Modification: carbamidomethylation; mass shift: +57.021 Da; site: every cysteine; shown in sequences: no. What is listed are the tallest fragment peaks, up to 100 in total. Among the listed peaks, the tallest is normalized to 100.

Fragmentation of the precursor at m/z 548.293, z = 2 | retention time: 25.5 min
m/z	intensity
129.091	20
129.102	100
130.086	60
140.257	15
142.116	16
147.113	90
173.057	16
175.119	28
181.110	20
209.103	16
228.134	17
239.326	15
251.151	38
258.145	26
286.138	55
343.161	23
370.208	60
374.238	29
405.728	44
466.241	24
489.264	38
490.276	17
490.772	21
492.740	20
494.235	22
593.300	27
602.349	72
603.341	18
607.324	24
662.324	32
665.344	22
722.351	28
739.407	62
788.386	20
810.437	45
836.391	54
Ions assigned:
- 129.102: y1-H2O
- 130.086: y1-NH3
- 147.113: y1
- 251.151: b2
- 374.238: y3
- 466.241: b8-H2O++
- 494.235: b4
- 602.349: y5
- 722.351: b6
Match: HIQDDILNK, 45% / LHENIDNLK, 15%
Another sequence also explains some of the peaks.

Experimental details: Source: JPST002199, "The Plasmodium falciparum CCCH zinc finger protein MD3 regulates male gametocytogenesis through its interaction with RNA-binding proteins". Digestion enzyme: trypsin. Tandem mass spectra were obtained by HCD.